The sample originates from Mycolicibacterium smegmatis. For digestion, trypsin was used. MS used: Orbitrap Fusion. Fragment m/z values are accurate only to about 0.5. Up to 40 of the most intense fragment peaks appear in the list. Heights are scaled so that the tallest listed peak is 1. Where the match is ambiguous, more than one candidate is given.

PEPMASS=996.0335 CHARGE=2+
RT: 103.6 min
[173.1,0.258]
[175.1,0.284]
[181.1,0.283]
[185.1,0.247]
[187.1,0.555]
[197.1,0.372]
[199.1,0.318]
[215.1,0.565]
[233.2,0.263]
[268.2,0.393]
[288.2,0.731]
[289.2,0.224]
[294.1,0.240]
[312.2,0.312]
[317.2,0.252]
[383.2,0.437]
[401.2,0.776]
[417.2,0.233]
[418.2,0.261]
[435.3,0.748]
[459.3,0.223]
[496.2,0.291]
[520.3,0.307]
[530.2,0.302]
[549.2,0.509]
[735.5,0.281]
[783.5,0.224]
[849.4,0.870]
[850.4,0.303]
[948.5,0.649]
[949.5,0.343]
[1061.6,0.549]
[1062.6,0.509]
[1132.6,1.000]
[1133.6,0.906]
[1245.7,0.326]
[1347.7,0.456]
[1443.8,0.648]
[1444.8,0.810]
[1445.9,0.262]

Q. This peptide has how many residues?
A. Residues: 18.

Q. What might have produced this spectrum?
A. LTADFPTIALVNSVNPYR
Confidence in the match: confident

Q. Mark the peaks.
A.
175.1	y1
187.1	a2
197.1	b2-H2O
215.1	b2
268.2	b3-H2O
383.2	b4-H2O
401.2	b4
417.2	y3-H2O
418.2	y3-NH3
435.3	y3
520.3	a5
530.2	b5-H2O
549.2	y4
735.5	y6
849.4	y7
850.4	y7 isotope
948.5	y8
949.5	y8 isotope
1061.6	y9
1132.6	y10
1133.6	y10 isotope
1245.7	y11
1443.8	y13

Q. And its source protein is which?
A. Threonine synthase (thrC, A0R220), residues 152 to 169.

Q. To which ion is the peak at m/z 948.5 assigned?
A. The ion at m/z 948.5 is y8, corresponding to the last 8 residues (VNSVNPYR), charge 1+.

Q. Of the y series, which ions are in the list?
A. y1, y3, y4, y6, y7, y8, y9, y10, y11 and y13.

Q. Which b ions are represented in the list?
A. b2 and b4.